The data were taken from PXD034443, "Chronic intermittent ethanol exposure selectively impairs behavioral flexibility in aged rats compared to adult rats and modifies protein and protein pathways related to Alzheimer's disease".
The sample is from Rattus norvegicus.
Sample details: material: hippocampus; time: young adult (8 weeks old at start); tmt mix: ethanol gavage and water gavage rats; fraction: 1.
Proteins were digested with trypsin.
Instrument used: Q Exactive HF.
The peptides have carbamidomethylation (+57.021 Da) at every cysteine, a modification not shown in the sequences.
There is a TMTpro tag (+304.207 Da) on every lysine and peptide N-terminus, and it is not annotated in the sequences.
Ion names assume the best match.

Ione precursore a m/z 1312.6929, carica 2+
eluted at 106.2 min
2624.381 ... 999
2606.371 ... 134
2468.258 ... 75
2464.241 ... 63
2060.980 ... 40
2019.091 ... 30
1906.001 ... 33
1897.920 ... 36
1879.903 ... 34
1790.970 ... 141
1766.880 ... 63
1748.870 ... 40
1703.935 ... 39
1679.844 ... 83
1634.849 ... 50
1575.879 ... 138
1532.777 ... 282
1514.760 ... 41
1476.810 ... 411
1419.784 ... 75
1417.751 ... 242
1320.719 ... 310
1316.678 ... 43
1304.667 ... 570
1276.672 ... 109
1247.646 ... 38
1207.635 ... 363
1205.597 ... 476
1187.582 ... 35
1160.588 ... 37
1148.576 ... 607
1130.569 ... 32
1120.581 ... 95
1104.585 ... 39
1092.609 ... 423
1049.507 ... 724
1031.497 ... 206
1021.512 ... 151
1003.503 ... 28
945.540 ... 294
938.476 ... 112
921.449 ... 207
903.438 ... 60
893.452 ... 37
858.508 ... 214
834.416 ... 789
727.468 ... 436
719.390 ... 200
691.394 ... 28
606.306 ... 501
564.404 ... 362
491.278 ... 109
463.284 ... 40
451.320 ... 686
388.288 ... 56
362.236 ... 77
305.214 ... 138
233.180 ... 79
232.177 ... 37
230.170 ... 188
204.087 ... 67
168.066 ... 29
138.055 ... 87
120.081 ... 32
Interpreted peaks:
ion	m/z
y1 +K	451.320
y2 +L	564.404
y3 +Y	727.468
y4 +M	858.508
y5 +S	945.540
y6 +F	1092.609
y7 +D	1207.635
y8 +I	1320.719
y9 +V	1419.784
y10 +G	1476.810
y11 +V	1575.879
y12 +Q	1703.935
y13 +S	1790.970
y14 +D	1906.001
y15 +L	2019.091
b1 +G	362.236
b2 +E	491.278
b3 +D	606.306
b4 +L	719.390
b5 +D	834.416
b6 +S	921.449
b7 +Q	1049.507
b8 +V	1148.576
b9 +G	1205.597
b10 +V	1304.667
b11 +I	1417.751
b12 +D	1532.777
b13 +F	1679.844
b14 +S	1766.880
b15 +M	1897.920
b16 +Y	2060.980
b6-18	903.438
b7-18	1031.497
b8-18	1130.569
b9-18	1187.582
b12-18	1514.760
b14-18	1748.870
b15-18	1879.903
a2	463.284
a4	691.394
a6	893.452
a7	1021.512
a8	1120.581
a10	1276.672
precursor	2624.381
imm. F	120.081
cleaved tag	305.214
Leading candidate: GEDLDSQVGVIDFSMYLK, 0.99
Modifications: only the fixed ones
Formula: C105[13C]14H188N22[15N]4O37S
Calculated mass: 2623.3701 Da
Share of listed intensity explained: 90%
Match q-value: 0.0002
Measured neutral mass: 2623.371 Da